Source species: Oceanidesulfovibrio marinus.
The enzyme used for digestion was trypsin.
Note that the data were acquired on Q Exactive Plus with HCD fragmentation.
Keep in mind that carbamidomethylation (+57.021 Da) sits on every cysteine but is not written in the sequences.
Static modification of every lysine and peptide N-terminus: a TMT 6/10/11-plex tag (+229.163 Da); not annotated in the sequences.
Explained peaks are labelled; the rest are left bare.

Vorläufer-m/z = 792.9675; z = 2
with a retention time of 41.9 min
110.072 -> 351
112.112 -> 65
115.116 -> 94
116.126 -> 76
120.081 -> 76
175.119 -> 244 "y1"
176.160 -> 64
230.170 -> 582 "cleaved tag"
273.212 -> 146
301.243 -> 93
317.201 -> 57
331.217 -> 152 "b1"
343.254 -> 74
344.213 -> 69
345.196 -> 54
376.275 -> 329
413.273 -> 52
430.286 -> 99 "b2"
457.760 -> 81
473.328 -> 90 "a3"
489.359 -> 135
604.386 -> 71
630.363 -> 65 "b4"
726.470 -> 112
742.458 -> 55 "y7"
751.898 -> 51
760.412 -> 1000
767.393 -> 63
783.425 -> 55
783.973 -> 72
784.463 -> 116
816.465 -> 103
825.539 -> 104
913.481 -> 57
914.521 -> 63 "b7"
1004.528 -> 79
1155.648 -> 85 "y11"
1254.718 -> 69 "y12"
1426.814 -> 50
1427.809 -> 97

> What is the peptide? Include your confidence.
  TVAENVALALQAR | 99%